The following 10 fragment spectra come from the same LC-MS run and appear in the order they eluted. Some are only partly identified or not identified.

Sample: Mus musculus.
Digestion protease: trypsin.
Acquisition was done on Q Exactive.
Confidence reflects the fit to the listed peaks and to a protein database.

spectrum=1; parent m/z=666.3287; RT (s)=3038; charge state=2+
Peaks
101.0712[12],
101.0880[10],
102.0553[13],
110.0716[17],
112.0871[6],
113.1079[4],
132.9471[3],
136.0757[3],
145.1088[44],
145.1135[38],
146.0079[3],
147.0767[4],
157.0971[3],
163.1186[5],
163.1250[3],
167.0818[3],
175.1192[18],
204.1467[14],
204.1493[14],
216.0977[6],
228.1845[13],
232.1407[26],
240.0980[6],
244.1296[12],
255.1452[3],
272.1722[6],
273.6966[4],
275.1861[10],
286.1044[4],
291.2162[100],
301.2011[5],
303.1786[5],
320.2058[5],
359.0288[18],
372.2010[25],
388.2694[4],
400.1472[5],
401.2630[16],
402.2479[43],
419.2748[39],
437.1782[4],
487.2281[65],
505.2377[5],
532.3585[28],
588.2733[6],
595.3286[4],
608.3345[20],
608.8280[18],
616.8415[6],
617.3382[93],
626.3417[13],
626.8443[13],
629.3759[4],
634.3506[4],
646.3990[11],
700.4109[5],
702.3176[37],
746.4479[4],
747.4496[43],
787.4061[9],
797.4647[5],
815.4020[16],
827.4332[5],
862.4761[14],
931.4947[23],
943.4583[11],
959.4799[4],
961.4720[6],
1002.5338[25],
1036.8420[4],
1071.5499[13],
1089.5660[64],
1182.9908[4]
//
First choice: (itraq4)-SAS(ph)DTNLQK(itraq4)
Estimated confidence: 0.99
Other contenders: -
Matched intensity: 62%; Protein: Bridge-like lipid transfer protein family member 3B (Bltp3b, A2RSJ4); Location: 950-958
Peak assignments: 291.22 [y1], 617.34 [parent-H3PO4 2+], 487.23 [b4-H3PO4], 145.11 [whole tag], 747.45 [y5], 402.25 [y2-NH3], 419.27 [y2], 702.32 [b6-H3PO4], 532.36 [y3], 232.14 [b1], 1002.53 [y8-H3PO4], 372.20 [b3-H3PO4], 931.49 [y7-H3PO4], 815.40 [b7-H3PO4], 401.26 [y2-H2O], 204.15 [a1], 862.48 [y6], 101.07 [Q immonium], 943.46 [b8-H3PO4], 646.40 [y4], 275.19 [a2], 216.10 [int TN], 588.27 [b5-H3PO4], 303.18 [b2], 629.38 [y4-NH3]

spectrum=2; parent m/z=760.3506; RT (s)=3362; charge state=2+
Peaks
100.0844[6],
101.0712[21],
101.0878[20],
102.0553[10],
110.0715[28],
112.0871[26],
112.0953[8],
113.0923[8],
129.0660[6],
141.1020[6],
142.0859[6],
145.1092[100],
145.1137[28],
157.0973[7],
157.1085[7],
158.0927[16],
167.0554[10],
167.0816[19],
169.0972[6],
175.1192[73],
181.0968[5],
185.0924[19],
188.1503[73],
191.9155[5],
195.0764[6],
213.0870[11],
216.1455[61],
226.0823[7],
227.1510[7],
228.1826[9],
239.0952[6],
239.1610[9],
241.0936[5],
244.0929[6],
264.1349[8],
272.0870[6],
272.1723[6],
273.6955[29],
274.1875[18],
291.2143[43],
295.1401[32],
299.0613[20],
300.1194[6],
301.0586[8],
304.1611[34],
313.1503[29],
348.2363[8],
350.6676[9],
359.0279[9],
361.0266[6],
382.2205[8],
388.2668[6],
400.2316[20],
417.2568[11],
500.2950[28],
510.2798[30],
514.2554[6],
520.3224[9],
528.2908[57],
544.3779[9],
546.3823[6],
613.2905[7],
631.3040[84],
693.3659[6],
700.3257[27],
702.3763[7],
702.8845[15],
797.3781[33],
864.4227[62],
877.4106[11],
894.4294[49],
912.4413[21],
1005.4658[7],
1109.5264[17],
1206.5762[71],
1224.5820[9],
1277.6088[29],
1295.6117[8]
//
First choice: (itraq4)-APSQPPS(ph)PTEER
Estimated confidence: 0.99
Other contenders: -
Matched intensity: 62%; Protein: Gem-associated protein 5 (Gemin5, Q8BX17); Location: 1408-1419
Peak assignments: 145.11 [whole tag], 631.30 [y5], 175.12 [y1], 188.15 [a1], 1206.58 [y11-H3PO4], 216.15 [b1], 528.29 [b4], 894.43 [y8-H3PO4], 304.16 [y2], 797.38 [y7-H3PO4], 295.14 [int PSQ-H2O], 510.28 [b4-H2O], 313.15 [int PSQ], 500.30 [a4], 700.33 [y6-H3PO4], 112.09 [R-NH3 immonium], 101.07 [Q immonium], 400.23 [b3], 167.08 [int PS-H2O], 185.09 [int PS], 1109.53 [y10-H3PO4], 158.09 [y1-NH3], 102.06 [E immonium], 350.67 [y6-H3PO4 2+], 382.22 [b3-H2O], 157.10 [int PS-CO], 157.11 [y1-H2O], 613.29 [y5-H2O]

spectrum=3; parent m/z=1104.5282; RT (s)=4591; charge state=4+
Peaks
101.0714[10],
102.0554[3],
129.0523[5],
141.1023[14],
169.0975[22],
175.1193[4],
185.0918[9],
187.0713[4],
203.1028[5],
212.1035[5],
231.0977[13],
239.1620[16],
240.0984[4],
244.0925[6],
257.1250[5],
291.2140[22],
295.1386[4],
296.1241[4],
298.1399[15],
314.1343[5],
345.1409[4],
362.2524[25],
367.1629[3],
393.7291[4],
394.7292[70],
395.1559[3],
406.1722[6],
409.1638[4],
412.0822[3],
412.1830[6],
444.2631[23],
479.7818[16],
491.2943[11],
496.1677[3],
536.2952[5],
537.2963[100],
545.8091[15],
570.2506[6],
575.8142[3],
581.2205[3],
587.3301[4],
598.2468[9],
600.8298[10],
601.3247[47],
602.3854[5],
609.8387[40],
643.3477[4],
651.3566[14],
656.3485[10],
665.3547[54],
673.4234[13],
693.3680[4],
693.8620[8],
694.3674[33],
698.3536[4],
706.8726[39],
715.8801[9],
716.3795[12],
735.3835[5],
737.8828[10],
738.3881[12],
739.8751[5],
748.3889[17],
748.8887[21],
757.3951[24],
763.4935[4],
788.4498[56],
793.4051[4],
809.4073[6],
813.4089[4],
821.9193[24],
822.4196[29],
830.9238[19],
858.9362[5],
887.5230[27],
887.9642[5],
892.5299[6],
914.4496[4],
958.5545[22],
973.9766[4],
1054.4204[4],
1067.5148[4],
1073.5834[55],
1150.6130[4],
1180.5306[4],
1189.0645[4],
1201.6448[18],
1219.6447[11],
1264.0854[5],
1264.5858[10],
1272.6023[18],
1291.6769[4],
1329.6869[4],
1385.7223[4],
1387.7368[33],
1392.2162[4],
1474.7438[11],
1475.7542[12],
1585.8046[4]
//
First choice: (itraq4)-GK(itraq4)QADVADQQTTELPAENGETENQSPAS(ph)EEEK(itraq4)EAK(itraq4)
Estimated confidence: 0.99
Other contenders: -
Matched intensity: 75%; Protein: Non-histone chromosomal protein HMG-14 (Hmgn1, P18608); Location: 60-94
Peak assignments: 537.30 [b8 2+], 394.73 [b5 2+], 788.45 [b5], 1073.58 [b8], 665.35 [b10 2+], 601.32 [b9 2+], 706.87 [b11-H2O 2+], 694.37 [y10-H3PO4 2+], 1387.74 [y10-H3PO4], 822.42 [b13-H2O 2+ isotope], 887.52 [b6], 362.25 [y2], 757.40 [b12-H2O 2+], 821.92 [b13-H2O 2+], 444.26 [b6 2+], 169.10 [int PA], 291.21 [y1], 958.55 [b7], 830.92 [b13 2+], 1201.64 [b9], 1272.60 [y21-H3PO4 2+], 479.78 [b7 2+], 298.14 [int PAE], 141.10 [int PA-CO], 231.10 [int TE], 673.42 [b4], 738.39 [y11-H3PO4 2+ isotope], 716.38 [b11 2+ isotope], 1219.64 [y8-H3PO4], 491.29 [y3], 656.35 [b10-H2O 2+], 737.88 [y11-H3PO4 2+], 101.07 [Q immonium], 185.09 [int SP], 715.88 [b11 2+], 598.25 [int PAENGE], 892.53 [y5], 244.09 [int DQ], 412.18 [int PAEN], 602.39 [b3], 858.94 [y13-H3PO4 2+], 257.13 [int QQ], 203.10 [int TT], 587.33 [int K(itraq4)QAD], 763.49 [y4], 1150.61 [y7], 187.07 [int AD], 973.98 [y15-H3PO4 2+], 345.14 [int TEN], 575.81 [y7 2+], 102.06 [E immonium]

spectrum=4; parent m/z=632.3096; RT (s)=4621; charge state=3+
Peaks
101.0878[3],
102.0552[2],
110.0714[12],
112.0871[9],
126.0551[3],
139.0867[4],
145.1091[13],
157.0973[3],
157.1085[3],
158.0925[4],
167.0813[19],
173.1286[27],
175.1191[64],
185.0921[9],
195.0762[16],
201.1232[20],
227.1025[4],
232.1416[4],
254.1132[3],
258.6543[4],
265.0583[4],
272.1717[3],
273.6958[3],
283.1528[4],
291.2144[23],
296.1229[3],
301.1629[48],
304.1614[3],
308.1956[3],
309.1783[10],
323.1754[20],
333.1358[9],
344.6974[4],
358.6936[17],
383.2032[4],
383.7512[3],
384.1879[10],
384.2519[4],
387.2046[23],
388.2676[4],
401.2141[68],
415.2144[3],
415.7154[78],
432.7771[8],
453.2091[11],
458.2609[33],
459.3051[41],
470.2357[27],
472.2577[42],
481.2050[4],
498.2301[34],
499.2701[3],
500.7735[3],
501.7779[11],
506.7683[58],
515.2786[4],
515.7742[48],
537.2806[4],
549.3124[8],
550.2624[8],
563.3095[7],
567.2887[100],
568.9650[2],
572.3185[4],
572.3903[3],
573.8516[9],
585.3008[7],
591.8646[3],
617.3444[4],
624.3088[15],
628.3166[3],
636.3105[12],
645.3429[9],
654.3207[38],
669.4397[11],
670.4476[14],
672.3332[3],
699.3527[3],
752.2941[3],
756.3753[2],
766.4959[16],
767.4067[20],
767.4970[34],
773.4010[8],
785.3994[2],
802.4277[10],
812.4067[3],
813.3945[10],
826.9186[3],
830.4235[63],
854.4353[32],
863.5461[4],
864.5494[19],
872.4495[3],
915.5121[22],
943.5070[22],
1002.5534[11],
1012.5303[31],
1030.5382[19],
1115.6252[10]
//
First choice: (itraq4)-TRNEAGGLSLSPS(ph)PER
Estimated confidence: 0.98
Other contenders: -
Matched intensity: 67%; Protein: Scavenger receptor class F member 2 (Scarf2, P59222); Location: 628-643
Peak assignments: 567.29 [y5-H3PO4], 415.72 [b7 2+], 401.21 [y3], 175.12 [y1], 830.42 [b7], 506.77 [b9-H2O 2+], 515.77 [b9 2+], 472.26 [b8 2+], 654.32 [y6-H3PO4], 854.44 [y8-H3PO4], 1012.53 [b9-H2O], 470.24 [y4-H3PO4], 173.13 [int LS-CO], 387.20 [b6 2+], 943.51 [b8], 915.51 [a8], 323.18 [b4 2+], 201.12 [int LS], 767.41 [y7-H3PO4], 167.08 [int SP-H2O], 1030.54 [b9], 358.69 [b5 2+], 145.11 [whole tag], 384.19 [y3-NH3], 813.39 [b7-NH3], 802.43 [a7], 185.09 [int SP], 645.34 [b4], 333.14 [y5 2+], 112.09 [R-NH3 immonium], 773.40 [b6], 563.31 [b10-H2O 2+], 158.09 [y1-NH3], 384.25 [b2-H2O], 572.32 [b10 2+], 227.10 [int PE], 265.06 [int PS(ph)], 258.65 [b3 2+], 383.20 [y3-H2O], 617.34 [a4], 304.16 [y2], 628.32 [b4-NH3], 157.11 [y1-H2O], 752.29 [y6], 499.27 [b3-NH3], 812.41 [b7-H2O], 699.35 [b5-NH3], 157.10 [int SP-CO], 102.06 [E immonium], 756.38 [b6-NH3]

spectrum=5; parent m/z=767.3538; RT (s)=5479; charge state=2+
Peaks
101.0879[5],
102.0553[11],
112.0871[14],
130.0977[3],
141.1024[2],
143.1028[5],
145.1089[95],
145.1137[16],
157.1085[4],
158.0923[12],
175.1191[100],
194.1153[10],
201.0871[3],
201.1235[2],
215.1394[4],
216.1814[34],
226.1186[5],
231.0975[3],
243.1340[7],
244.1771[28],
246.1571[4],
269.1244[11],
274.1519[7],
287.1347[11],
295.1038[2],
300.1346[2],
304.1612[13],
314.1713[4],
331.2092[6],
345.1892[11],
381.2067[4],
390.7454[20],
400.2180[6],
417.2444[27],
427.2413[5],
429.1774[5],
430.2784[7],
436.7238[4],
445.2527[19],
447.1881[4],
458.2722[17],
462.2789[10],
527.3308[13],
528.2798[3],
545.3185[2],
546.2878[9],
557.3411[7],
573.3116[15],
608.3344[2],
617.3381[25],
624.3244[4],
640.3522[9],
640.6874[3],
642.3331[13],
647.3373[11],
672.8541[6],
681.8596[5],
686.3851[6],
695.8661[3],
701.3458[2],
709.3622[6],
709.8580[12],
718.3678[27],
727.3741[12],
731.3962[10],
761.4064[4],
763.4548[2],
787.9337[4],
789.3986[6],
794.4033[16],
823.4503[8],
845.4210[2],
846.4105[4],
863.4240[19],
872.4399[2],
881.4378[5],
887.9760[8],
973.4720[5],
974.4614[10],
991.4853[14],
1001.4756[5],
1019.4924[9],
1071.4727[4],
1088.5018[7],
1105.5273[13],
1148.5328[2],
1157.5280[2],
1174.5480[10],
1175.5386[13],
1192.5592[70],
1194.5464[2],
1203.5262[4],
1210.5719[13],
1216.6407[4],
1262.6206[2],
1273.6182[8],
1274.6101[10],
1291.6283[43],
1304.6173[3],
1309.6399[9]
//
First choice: (itraq4)-VSNQS(ph)FTEIER
Estimated confidence: 0.99
Other contenders: -
Matched intensity: 57%; Protein: ADP-ribosylation factor GTPase-activating protein 2 (Arfgap2, Q99K28); Location: 235-245
Peak assignments: 175.12 [y1], 145.11 [whole tag], 1192.56 [y10-H3PO4], 216.18 [a1], 244.18 [b1], 417.24 [y3], 718.37 [parent-H3PO4 2+], 445.25 [b3], 863.42 [y7-H3PO4], 794.40 [y6], 573.31 [b4], 112.09 [R-NH3 immonium], 991.49 [y8-H3PO4], 304.16 [y2], 1105.53 [y9-H3PO4], 642.33 [b5-H3PO4], 158.09 [y1-NH3], 647.34 [y5], 102.06 [E immonium], 287.13 [y2-NH3], 546.29 [y4], 1019.49 [b8-H3PO4], 243.13 [int EI], 400.22 [y3-NH3], 331.21 [b2], 789.40 [b6-H3PO4], 427.24 [b3-H2O], 215.14 [int EI-CO], 157.11 [y1-H2O], 231.10 [int TE], 528.28 [y4-H2O], 545.32 [a4]

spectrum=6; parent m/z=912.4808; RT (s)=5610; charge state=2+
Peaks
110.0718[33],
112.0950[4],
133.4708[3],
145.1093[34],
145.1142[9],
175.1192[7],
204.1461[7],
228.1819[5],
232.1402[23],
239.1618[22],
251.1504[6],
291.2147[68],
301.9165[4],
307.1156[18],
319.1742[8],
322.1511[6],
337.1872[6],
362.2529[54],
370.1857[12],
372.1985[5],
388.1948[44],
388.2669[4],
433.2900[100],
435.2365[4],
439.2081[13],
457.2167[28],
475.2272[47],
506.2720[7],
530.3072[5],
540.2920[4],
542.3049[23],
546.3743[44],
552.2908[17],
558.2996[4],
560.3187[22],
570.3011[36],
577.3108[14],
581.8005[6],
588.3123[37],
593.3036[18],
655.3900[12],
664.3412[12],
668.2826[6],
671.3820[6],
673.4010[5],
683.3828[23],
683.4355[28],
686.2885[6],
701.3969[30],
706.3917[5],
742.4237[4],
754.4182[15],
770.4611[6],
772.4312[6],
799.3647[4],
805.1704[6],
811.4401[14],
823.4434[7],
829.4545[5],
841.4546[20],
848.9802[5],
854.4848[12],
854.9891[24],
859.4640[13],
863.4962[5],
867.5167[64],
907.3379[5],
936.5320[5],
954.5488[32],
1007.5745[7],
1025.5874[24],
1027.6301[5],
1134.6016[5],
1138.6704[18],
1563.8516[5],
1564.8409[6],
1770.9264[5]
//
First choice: (itraq4)-SSS(ph)SLLASPSHIAAK(itraq4)
Estimated confidence: 0.65
Other contenders: (itraq4)-SSSS(ph)LLASPSHIAAK(itraq4) (0.30)
The peaks do not settle the modification site.
Protein: Extended synaptotagmin-2 (Esyt2, Q3TZZ7); Location: 660-674
Peak assignments, assuming the first: 433.29 [y3], 291.21 [y1], 867.52 [y7], 362.25 [y2], 475.23 [b4-H3PO4], 388.19 [b3-H3PO4], 546.37 [y4], 588.31 [b5-H3PO4], 145.11 [whole tag], 110.07 [H immonium], 954.55 [y8], 701.40 [b6-H3PO4], 683.44 [y5], 1025.59 [y9], 232.14 [b1], 1138.67 [y10], 577.31 [int PSHIAA], 859.46 [b8-H3PO4], 319.17 [b2], 506.27 [int PSHIA], 1007.57 [y9-H2O], 204.15 [a1], 770.46 [y6], 668.28 [b5-H2O], 686.29 [b5], 322.15 [int PSH], 251.15 [int HI], 772.43 [b7-H3PO4], 863.50 [parent-H3PO4 2+], 936.53 [y8-H2O], 799.36 [b6], 435.24 [int PSHI]

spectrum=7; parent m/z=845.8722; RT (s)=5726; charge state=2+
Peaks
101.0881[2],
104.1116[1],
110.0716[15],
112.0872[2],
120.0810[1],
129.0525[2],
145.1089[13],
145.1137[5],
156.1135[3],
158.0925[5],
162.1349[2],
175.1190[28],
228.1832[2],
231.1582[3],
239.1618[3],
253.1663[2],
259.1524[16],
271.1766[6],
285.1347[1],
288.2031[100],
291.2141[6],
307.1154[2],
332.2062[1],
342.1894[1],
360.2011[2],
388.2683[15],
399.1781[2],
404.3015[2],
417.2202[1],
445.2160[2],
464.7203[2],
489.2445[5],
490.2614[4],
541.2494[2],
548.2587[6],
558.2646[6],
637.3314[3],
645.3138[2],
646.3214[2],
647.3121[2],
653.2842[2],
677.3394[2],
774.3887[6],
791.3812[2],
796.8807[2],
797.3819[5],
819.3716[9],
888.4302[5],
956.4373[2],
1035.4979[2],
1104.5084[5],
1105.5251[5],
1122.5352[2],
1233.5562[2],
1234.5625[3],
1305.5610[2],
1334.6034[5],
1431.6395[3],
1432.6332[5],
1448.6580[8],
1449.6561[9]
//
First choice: (itraq4)-NTES(ph)FNHFSDLR
Estimated confidence: 0.99
Other contenders: -
Matched intensity: 70%; Protein: Immunoglobulin superfamily member 11 (Igsf11, P0C673); Location: 331-342
Peak assignments: 288.20 [y2], 175.12 [y1], 259.15 [b1], 110.07 [H immonium], 145.11 [whole tag], 819.37 [b6-H3PO4], 271.18 [y2-NH3], 558.26 [b4-H3PO4], 774.39 [y6], 158.09 [y1-NH3], 888.43 [y7], 1334.60 [y11-H3PO4], 489.24 [b3], 490.26 [y4], 637.33 [y5], 231.16 [a1], 1234.56 [y10-H3PO4 isotope], 1233.56 [y10-H3PO4], 1035.50 [y8], 1305.56 [b10-H3PO4], 399.18 [int FNH], 956.44 [b7-H3PO4], 796.88 [parent-H3PO4 2+], 653.28 [b10-H3PO4 2+], 112.09 [R-NH3 immonium], 360.20 [b2], 342.19 [b2-H2O], 332.21 [a2], 285.13 [int HF], 120.08 [F immonium]

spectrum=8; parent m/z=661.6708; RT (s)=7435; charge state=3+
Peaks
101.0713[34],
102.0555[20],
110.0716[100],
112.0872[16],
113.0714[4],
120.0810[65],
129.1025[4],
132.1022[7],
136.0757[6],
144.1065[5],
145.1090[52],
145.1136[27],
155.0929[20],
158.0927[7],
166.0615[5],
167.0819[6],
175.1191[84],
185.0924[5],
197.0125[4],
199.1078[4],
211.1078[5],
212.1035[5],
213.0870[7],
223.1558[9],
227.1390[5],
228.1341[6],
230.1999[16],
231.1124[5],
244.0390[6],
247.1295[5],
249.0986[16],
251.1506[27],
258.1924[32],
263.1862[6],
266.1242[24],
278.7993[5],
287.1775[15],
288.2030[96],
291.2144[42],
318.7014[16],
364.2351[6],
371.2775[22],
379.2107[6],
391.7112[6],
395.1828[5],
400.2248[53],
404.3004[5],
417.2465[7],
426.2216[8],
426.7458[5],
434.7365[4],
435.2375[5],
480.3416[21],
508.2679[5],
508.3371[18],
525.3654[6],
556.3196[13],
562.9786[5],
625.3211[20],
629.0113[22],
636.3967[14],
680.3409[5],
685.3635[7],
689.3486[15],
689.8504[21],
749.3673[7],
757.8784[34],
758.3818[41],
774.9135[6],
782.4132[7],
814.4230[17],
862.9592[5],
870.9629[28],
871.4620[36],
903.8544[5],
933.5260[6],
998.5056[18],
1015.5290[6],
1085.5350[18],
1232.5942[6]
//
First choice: (itraq4)-LLHQFSFS(ph)PEREIR
Estimated confidence: 0.95
Other contenders: -
Matched intensity: 71%; Protein: Anaphase-promoting complex subunit 2 (Anapc2, Q8BZQ7); Location: 542-555
Peak assignments: 110.07 [H immonium], 288.20 [y2], 175.12 [y1], 120.08 [F immonium], 400.22 [y6 2+], 145.11 [whole tag], 758.38 [y12-H3PO4 2+ isotope], 101.07 [Q immonium], 757.88 [y12-H3PO4 2+], 258.19 [b1], 251.15 [int LH], 266.12 [int HQ], 629.01 [parent-H3PO4 3+], 371.28 [b2], 689.85 [y11-H3PO4 2+ isotope], 480.34 [a3], 625.32 [y10-H3PO4 2+], 102.06 [E immonium], 508.34 [b3], 814.42 [y13-H3PO4 2+], 112.09 [R-NH3 immonium], 230.20 [a1], 318.70 [b4 2+], 689.35 [y11-H3PO4 2+], 287.18 [y4 2+], 636.40 [b4], 556.32 [y4-NH3], 223.16 [int LH-CO], 782.41 [y6-NH3], 417.25 [y3], 158.09 [y1-NH3], 685.36 [y5-NH3], 379.21 [int LHQ], 1015.53 [y8-H3PO4], 391.71 [y6-NH3 2+], 426.75 [b6-H2O 2+], 508.27 [y8-H3PO4 2+], 434.74 [y7-H3PO4 2+]

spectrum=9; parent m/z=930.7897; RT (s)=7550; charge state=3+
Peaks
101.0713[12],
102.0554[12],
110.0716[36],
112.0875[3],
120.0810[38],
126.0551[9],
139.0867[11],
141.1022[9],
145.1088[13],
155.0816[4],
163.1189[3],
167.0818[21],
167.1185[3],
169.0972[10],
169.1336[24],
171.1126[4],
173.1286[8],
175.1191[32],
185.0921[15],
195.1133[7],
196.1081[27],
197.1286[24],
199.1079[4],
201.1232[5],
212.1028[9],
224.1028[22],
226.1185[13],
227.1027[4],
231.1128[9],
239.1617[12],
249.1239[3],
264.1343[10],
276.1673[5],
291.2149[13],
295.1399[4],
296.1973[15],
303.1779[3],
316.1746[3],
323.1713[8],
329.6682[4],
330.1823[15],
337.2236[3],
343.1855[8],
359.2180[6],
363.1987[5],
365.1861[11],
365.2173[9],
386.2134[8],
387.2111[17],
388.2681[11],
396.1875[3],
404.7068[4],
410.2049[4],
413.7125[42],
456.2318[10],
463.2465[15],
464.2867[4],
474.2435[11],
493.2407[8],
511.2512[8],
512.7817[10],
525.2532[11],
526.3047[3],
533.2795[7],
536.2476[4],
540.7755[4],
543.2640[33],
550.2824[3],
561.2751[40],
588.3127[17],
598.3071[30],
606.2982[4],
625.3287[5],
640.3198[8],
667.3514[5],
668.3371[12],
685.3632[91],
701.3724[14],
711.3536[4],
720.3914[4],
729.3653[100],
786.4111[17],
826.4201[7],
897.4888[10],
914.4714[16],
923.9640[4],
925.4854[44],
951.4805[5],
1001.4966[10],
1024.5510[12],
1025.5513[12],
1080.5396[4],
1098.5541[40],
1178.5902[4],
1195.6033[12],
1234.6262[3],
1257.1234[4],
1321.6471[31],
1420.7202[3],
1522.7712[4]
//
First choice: (itraq4)-GGGASSPAPVVFTVGS(ph)PPSGATPPQSTR
Estimated confidence: 0.98
Other contenders: -
Matched intensity: 72%; Protein: Serine/threonine-protein kinase ULK1 (Ulk1, O70405); Location: 742-769
Peak assignments: 729.37 [b8], 685.36 [y6], 925.49 [b10], 1098.55 [y11], 561.28 [b6], 120.08 [F immonium], 543.26 [b6-H2O], 175.12 [y1], 1321.65 [y14-H3PO4], 598.31 [y12 2+], 197.13 [int PV], 169.13 [int PV-CO], 167.08 [int SP-H2O], 588.31 [y5], 387.21 [b4], 786.41 [y7], 914.47 [y9], 296.20 [int PVV], 185.09 [int SP], 701.37 [a8], 226.12 [int PQ], 145.11 [whole tag], 101.07 [Q immonium], 1195.60 [y12], 668.34 [y6-NH3], 1025.55 [b11 isotope], 1024.55 [b11], 474.24 [b5], 897.49 [a10], 1001.50 [y10], 456.23 [b5-H2O], 169.10 [int PA], 231.11 [int FT-H2O], 365.22 [int PAPV], 141.10 [int PA-CO], 511.25 [int PPQST], 640.32 [b7-H2O], 173.13 [int TV-CO], 323.17 [int PPQ], 343.19 [y6 2+], 826.42 [b9], 533.28 [a6], 195.11 [int PP], 359.22 [a4], 363.20 [y3], 667.35 [y6-H2O], 276.17 [y2], 201.12 [int TV], 199.11 [int TP], 711.35 [b8-H2O], 1178.59 [y12-NH3], 464.29 [int PAPVV], 1080.54 [y11-H2O], 410.20 [int PPQS], 540.78 [y11-H2O 2+], 171.11 [int TP-CO], 1420.72 [y15-H3PO4], 112.09 [R-NH3 immonium], 167.12 [int PP-CO], 316.17 [b3], 249.12 [int FT]

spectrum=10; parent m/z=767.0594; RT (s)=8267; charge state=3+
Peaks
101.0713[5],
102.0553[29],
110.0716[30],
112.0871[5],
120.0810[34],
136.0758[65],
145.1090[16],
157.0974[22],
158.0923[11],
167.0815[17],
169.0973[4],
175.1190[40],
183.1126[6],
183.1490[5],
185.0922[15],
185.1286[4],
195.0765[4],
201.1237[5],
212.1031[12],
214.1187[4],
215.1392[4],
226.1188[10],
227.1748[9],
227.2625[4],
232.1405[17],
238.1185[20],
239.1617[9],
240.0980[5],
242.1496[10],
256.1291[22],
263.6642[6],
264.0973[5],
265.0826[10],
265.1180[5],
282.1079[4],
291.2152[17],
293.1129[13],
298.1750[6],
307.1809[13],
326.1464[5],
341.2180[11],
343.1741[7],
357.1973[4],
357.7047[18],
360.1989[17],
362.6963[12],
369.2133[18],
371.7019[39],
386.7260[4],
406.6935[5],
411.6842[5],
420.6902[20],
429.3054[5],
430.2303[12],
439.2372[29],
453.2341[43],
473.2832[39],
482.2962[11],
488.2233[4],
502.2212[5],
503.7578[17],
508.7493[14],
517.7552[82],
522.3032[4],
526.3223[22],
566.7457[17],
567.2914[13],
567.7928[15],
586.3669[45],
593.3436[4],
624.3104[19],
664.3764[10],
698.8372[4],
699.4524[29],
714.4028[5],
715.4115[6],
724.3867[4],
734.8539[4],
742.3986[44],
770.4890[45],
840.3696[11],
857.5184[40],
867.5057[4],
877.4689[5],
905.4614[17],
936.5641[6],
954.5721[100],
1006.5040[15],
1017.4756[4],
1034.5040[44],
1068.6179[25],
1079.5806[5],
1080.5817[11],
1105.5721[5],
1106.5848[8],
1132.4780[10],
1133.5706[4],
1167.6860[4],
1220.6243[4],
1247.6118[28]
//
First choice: (itraq4)-RGVSS(ph)EYEVNPSALLLQGR
Estimated confidence: 0.60
Other contenders: (itraq4)-RGVS(ph)SEYEVNPSALLLQGR (0.40)
The peaks do not settle the modification site.
Protein: Protein Shroom3 (Shroom3, Q9QXN0); Location: 315-333
Peak assignments, assuming the first: 954.57 [y9], 517.76 [b8-H3PO4 2+], 136.08 [Y immonium], 770.49 [y7], 586.37 [y5], 742.40 [b6-H3PO4], 453.23 [b7-H3PO4 2+], 857.52 [y8], 175.12 [y1], 473.28 [y4], 371.70 [b6-H3PO4 2+], 102.06 [E immonium], 699.45 [y6], 1247.61 [b10-H3PO4], 1068.62 [y10], 526.32 [b4-H2O], 157.10 [int GV], 256.13 [int PSA], 420.69 [b6 2+], 238.12 [int PSA-H2O], 624.31 [b10-H3PO4 2+], 369.21 [int PSAL], 360.20 [y3], 232.14 [y2], 167.08 [int PS-H2O], 566.75 [b8 2+], 905.46 [b7-H3PO4], 145.11 [whole tag], 567.79 [b9-H3PO4 2+ isotope], 185.09 [int PS], 307.18 [b5-H3PO4 2+], 567.29 [b9-H3PO4 2+], 293.11 [int EY], 212.10 [int NP], 158.09 [y1-NH3], 840.37 [b6], 482.30 [int PSALL], 242.15 [int LQ], 1132.48 [b8], 227.17 [int LL], 343.17 [y3-NH3], 263.66 [b4-H2O 2+], 936.56 [y9-H2O], 502.22 [b7 2+], 265.12 [int EY-CO], 101.07 [Q immonium], 429.31 [a3], 411.68 [b6-H2O 2+], 112.09 [R-NH3 immonium], 1133.57 [b9-H3PO4], 185.13 [int AL], 214.12 [int VN], 1167.69 [y11]